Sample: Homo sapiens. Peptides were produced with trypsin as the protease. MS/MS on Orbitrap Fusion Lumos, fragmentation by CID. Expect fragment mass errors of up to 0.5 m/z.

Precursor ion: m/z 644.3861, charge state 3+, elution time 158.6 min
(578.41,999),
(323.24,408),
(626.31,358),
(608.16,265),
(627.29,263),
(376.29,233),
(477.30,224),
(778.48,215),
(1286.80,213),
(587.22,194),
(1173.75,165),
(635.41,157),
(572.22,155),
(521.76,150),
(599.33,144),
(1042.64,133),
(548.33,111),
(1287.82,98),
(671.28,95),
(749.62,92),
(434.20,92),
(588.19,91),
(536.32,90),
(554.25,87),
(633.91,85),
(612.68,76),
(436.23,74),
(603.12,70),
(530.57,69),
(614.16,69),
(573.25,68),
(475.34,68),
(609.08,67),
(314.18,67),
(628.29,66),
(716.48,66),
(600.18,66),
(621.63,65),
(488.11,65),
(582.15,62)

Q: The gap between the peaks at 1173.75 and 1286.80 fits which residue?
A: The match is leucine or isoleucine (L/I): gap 113.05, residue mass 113.08.

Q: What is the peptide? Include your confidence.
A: TPIGSFLGSLSLLPATK(tmt) [confident]

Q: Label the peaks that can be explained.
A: 323.24 [y4++] | 376.29 [y1+] | 436.23 [y6++] | 477.30 [y2+] | 521.76 [b11-H2O++] | 536.32 [y8++] | 548.33 [y3+] | 578.41 [b12-H2O++] | 587.22 [b12++] | 608.16 [y10++] | 716.48 [b7+] | 778.48 [b16++] | 1042.64 [b11-H2O+] | 1173.75 [b12+] | 1286.80 [b13+] | 1287.82 [b13+ iso1]

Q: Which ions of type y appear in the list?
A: y1, y2, y3, y4, y6, y8 and y10.